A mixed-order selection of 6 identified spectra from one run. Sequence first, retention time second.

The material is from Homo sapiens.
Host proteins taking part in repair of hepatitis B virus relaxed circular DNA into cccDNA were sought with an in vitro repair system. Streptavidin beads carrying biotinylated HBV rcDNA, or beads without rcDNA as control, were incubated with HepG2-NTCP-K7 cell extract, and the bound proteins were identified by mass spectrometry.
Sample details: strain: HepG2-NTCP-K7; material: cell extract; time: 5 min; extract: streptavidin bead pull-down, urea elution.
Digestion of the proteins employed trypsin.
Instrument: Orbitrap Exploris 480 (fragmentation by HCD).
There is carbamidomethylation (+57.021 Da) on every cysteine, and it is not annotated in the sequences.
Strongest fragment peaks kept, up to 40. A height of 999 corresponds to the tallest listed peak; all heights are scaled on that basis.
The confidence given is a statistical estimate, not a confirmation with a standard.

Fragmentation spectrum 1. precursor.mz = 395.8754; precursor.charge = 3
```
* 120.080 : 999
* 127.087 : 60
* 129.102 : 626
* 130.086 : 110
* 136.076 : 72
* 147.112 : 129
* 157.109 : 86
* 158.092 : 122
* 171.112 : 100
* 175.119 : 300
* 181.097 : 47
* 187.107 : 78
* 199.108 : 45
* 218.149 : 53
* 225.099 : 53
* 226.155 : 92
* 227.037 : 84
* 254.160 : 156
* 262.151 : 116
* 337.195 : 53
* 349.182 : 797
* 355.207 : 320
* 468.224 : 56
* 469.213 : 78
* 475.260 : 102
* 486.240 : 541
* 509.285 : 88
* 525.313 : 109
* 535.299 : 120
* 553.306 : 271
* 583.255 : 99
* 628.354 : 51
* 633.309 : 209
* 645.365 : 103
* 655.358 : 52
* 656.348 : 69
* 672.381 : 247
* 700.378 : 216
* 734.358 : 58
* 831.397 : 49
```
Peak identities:
175.12 y1 +R
262.15 y2 +S
349.18 y3 +S
486.24 y4 +H
633.31 y5 +F
734.36 y6 +T
254.16 b2 +RP
355.21 b3 +T
553.31 b5 +PT
700.38 b6 +F
157.11 y1-H2O
158.09 y1-NH3
469.21 y4-NH3
337.20 b3-H2O
535.30 b5-H2O
525.31 a5
672.38 a6
171.11 internal-PT-CO
181.10 internal-PT-H2O
199.11 internal-PT
225.10 internal-HS
120.08 immonium F
Ranking:
#1 RPTPTFHSSR (confident, 99%)
RT (min): 9.9

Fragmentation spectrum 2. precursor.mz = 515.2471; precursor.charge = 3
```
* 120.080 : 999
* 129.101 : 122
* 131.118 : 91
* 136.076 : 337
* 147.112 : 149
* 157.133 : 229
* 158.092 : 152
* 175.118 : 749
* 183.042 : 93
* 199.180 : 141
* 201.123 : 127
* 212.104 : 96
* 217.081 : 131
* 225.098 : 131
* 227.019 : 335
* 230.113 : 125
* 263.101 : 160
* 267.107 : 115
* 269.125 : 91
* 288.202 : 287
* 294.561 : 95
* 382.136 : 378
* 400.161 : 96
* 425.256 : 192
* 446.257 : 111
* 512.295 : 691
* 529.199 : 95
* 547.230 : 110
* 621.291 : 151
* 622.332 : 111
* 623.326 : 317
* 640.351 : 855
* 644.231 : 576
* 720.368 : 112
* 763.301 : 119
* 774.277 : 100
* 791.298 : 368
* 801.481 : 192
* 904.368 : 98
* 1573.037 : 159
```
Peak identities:
175.12 y1 +R
288.20 y2 +I
425.26 y3 +H
512.30 y4 +S
640.35 y5 +Q
382.14 b3 +DEH
529.20 b4 +F
644.23 b5 +D
791.30 b6 +F
904.37 b7 +I
158.09 y1-NH3
622.33 y5-H2O
623.33 y5-NH3
217.08 a2
763.30 a6
225.10 internal-SH
263.10 internal-FD
267.11 internal-EH
400.16 internal-HFD
547.23 internal-HFDF
120.08 immonium F
Ranking:
#1 DEHFDFIQSHIR (confident, 99%)
RT (min): 42.0

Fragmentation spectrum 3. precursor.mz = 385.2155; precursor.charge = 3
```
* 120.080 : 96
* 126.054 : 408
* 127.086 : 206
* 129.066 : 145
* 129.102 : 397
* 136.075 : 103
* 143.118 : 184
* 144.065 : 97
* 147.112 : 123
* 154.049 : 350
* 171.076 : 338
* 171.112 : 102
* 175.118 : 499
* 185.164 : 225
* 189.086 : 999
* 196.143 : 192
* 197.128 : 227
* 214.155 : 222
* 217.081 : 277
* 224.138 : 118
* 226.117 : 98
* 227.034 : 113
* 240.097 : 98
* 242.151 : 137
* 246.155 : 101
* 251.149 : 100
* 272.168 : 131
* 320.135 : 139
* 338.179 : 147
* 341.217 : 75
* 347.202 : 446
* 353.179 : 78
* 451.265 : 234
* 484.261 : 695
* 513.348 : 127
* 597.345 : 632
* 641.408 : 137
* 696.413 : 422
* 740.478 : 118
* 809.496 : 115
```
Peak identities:
175.12 y1 +R
246.16 y2 +A
347.20 y3 +T
484.26 y4 +H
597.35 y5 +L
696.41 y6 +V
809.50 y7 +L
217.08 b2 +SE
189.09 a2
214.16 internal-QL-CO
242.15 internal-QL
251.15 internal-LH
341.22 internal-QLV
451.27 internal-VLHT
Ranking:
#1 SEQLVLHTAR (confident, 99%)
RT (min): 17.2

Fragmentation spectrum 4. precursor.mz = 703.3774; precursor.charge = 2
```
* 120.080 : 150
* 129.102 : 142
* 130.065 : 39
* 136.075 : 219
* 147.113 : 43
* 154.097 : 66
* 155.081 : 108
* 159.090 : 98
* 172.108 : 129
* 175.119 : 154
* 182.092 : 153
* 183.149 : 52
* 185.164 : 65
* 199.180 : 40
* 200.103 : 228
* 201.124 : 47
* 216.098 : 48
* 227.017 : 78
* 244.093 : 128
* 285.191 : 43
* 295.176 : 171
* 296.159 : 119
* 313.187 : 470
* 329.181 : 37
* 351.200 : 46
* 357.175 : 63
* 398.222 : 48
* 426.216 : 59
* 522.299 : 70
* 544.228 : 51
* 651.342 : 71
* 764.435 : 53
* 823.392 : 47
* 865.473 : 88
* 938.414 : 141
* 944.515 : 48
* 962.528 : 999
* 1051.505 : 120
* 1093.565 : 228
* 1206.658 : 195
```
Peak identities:
175.12 y1 +R
522.30 y4 +ALY
651.34 y5 +E
764.44 y6 +L
865.47 y7 +T
962.53 y8 +P
1093.57 y9 +M
1206.66 y10 +L
200.10 b2 +QA
313.19 b3 +L
944.52 y8-H2O
182.09 b2-H2O
295.18 b3-H2O
296.16 b3-NH3
426.22 b4-H2O
172.11 a2
285.19 a3
136.08 immonium Y
Ranking:
#1 QALMPTLEALYR (confident, 99%)
RT (min): 63.7

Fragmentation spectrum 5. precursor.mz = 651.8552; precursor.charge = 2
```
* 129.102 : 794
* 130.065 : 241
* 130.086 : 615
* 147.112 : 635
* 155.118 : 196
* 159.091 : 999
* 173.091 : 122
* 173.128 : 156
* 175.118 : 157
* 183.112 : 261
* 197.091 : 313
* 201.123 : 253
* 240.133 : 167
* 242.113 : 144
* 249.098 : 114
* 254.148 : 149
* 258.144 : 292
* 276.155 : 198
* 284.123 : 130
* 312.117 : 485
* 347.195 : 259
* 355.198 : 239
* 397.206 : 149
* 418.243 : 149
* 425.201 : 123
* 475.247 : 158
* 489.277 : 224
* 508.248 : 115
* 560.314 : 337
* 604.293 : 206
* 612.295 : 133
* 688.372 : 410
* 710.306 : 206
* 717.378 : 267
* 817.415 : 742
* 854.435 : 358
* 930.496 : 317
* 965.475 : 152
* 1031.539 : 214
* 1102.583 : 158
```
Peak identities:
175.12 y1 +R
418.24 y4 +ATA
489.28 y5 +A
560.31 y6 +A
688.37 y7 +Q
817.42 y8 +E
930.50 y9 +L
1031.54 y10 +T
1102.58 y11 +A
201.12 b2 +LS
183.11 b2-H2O
254.15 b3-H2O
355.20 b4-H2O
173.13 a2
Ranking:
#1 LSATLEQAAATAR (confident, 99%)
RT (min): 33.3

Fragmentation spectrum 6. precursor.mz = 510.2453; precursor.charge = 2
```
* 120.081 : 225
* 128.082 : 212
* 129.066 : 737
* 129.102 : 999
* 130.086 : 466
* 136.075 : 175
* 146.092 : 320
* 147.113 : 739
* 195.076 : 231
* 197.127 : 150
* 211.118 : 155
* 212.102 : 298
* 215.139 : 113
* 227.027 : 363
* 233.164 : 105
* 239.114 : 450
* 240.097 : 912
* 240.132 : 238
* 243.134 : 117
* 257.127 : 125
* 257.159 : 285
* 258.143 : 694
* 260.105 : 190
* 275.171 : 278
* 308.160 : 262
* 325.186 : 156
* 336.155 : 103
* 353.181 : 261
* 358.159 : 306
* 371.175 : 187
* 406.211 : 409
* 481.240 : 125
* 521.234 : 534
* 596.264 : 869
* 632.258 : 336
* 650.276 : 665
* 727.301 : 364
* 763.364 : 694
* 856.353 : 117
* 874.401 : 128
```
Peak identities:
147.11 y1 +K
275.17 y2 +Q
406.21 y3 +M
521.23 y4 +D
650.28 y5 +E
763.36 y6 +L
257.13 b2 +QQ
129.10 y1-H2O
130.09 y1-NH3
257.16 y2-H2O
258.14 y2-NH3
874.40 y7-NH3
239.11 b2-H2O
240.10 b2-NH3
353.18 b3-NH3
481.24 b4-H2O
596.26 b5-H2O
727.30 b6-H2O
856.35 b7-NH3
215.14 internal-LE-CO
243.13 internal-LE
260.11 internal-MQ
358.16 internal-LED
Ranking:
#1 QQLEDMQK (confident, 99%)
RT (min): 15.5